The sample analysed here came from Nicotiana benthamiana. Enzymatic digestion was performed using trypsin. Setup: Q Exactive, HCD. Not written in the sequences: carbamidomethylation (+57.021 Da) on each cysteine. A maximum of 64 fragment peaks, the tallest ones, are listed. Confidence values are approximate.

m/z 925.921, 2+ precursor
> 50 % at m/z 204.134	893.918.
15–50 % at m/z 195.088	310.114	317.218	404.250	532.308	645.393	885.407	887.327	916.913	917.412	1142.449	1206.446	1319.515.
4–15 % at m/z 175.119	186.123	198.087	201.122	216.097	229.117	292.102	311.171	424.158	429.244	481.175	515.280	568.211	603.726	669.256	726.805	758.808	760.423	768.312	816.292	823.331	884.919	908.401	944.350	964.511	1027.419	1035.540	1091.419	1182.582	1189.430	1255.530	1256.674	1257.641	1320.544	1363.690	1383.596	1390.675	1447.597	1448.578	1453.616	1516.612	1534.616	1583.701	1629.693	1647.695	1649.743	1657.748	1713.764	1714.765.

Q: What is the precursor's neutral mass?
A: (m/z − 1.00728) × 2 = 1849.827 Da.

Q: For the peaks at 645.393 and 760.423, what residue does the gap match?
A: Here the gap is 115.030, a match for aspartate (D) with its residue mass of 115.027.

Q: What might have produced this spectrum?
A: {"HGDNGSTM[+15.9949]AGFDIQSIGK": 0.99}

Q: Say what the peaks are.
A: 186.123 -> y2-H2O, 195.088 -> b2, 198.087 -> int QS-H2O, 201.122 -> int SI, 204.134 -> y2, 216.097 -> int QS, 229.117 -> int DI, 292.102 -> b3-H2O, 310.114 -> b3, 317.218 -> y3, 404.250 -> y4, 424.158 -> b4, 481.175 -> b5, 515.280 -> y5-NH3, 532.308 -> y5, 568.211 -> b6, 603.726 -> b12(2+), 645.393 -> y6, 669.256 -> b7, 758.808 -> b15-H2O(2+), 760.423 -> y7, 816.292 -> b8, 823.331 -> b9-CH4SO, 887.327 -> b9, 893.918 -> parent-CH4SO(2+), 916.913 -> parent-H2O(2+), 917.412 -> parent-NH3(2+), 944.350 -> b10, 964.511 -> y9, 1027.419 -> b11-CH4SO, 1035.540 -> y10, 1091.419 -> b11, 1142.449 -> b12-CH4SO, 1182.582 -> y11, 1189.430 -> b12-NH3, 1206.446 -> b12, 1255.530 -> b13-CH4SO, 1363.690 -> y14-CH4SO, 1383.596 -> b14-CH4SO, 1447.597 -> b14, 1516.612 -> b15-H2O, 1534.616 -> b15, 1583.701 -> b16-CH4SO, 1629.693 -> b16-H2O, 1647.695 -> b16, 1713.764 -> y17, 1714.765 -> y17 M+1